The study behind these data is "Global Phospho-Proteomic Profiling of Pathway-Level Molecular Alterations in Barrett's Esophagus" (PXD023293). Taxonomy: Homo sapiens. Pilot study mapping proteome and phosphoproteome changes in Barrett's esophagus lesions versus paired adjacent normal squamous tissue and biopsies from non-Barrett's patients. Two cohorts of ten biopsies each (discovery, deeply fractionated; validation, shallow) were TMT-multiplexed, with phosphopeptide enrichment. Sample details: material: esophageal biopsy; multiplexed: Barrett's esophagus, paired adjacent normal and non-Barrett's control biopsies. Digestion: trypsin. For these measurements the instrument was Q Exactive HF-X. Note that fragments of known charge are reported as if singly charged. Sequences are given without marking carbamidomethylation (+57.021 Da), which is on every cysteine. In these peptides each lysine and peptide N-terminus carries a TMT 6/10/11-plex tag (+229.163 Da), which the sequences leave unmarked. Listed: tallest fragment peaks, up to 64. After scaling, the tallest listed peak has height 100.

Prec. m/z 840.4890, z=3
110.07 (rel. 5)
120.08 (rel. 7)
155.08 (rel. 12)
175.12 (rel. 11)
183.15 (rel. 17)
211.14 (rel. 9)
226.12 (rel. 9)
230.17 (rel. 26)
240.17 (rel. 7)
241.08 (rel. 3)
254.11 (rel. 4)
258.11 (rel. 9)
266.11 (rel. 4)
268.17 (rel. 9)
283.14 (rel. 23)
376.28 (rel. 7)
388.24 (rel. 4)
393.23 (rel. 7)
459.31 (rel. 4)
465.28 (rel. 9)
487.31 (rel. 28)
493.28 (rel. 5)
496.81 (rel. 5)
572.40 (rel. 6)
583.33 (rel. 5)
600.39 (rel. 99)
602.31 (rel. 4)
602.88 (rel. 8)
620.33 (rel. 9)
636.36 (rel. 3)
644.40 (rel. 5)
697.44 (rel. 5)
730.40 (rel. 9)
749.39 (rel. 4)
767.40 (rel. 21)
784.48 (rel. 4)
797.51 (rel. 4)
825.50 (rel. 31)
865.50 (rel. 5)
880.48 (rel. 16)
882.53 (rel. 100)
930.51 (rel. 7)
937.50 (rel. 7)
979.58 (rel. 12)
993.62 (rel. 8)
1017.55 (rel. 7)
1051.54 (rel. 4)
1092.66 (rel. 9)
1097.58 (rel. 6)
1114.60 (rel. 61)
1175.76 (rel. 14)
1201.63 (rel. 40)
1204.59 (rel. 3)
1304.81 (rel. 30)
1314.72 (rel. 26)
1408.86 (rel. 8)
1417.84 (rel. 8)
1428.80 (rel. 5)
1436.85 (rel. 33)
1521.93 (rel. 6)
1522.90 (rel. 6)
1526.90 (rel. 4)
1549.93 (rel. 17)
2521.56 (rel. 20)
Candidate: GTVLPQGPLLLSPSSLFSALHR
How sure: 99%
PTMs: only the fixed ones
Chemical formula: C113[13C]4H192N29[15N]O31
Error: -0.9 ppm
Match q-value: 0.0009
Order taken from the database: G1-T2, S15-L16, S18-H21
Matched peaks: b7 (882.53) | b4 (600.39) | y10 (1114.60) | y11 (1201.63) | b6 (825.50) | b3 (487.31) | y12 (1314.72) | cleaved tag (230.17) | internal PQG (283.14) | internal LP-CO (183.15) | b8 (979.58) | internal GP (155.08) | y1 (175.12) | internal LP (211.14) | b9 (1092.66) | internal GPL (268.17) | y6 (730.40) | internal PQ (226.12) | imm(F) (120.08) | y9 (1017.55) | y8 (930.51) | y10-NH3 (1097.58) | a4 (572.40) | imm(H) (110.07) | internal PQGPL (493.28) | b7-NH3 (865.50) | b5 (697.44) | y5 (583.33) | a6 (797.51) | b2 (388.24) | a3 (459.31)